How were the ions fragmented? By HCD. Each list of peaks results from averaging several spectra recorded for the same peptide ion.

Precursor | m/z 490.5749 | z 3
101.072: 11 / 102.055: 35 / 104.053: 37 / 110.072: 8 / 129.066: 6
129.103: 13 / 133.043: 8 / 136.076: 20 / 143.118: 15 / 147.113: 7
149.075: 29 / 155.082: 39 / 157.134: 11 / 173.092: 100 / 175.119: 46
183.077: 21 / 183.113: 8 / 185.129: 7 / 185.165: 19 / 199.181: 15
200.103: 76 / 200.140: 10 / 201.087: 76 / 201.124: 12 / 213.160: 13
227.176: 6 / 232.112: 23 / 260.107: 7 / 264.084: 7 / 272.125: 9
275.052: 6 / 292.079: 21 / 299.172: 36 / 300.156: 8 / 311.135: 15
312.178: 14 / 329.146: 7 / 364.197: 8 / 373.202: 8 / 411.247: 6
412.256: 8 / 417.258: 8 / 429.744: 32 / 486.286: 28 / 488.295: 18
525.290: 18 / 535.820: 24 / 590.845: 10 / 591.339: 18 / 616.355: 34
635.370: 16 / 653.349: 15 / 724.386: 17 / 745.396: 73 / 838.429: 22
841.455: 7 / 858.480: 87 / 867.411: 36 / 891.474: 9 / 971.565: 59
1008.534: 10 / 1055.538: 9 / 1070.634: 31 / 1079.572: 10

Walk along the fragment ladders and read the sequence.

Neutral precursor mass: 1468.703 Da, from m/z 490.5749 at charge 3+.

y ladder as read from the C-terminus, with water plus a proton (19.018) as the base:
y1 175.119: +156.101 = R
y2 312.178: +137.059 = H
y3 411.247: +99.069 = V
y4 525.290: +114.043 = N
y5 653.349: +128.059 = Q
y6 724.386: +71.037 = A
y7 838.429: +114.043 = N
y9 1008.534: +170.105 = perhaps A + V, or G + L/I (order unknown)
y10 1079.572: +71.038 = A
Delta (MH+ - last y): 390.14 = an open gap

These singly charged ions give only part of the sequence: [390.14]A[170.105]NAQNVHR.

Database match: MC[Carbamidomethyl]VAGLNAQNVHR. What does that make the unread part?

MC[Carbamidomethyl]V weighs 390.140, for the gap of 390.14.
GL weighs 170.106, for the gap of 170.105.
The whole peptide comes to 1468.703 Da, against 1468.703 measured.

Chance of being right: 99%
Peaks accounted for: y1 = 175.12; imm(M) = 104.05; y7 = 838.43; b2 = 292.08; y4 = 525.29; y6 = 724.39; y5 = 653.35; y2 = 312.18; imm(Q) = 101.07; y9 = 1008.53; y10 = 1079.57; imm(H) = 110.07; imm(C(cam)) = 133.04; a2 = 264.08; y3 = 411.25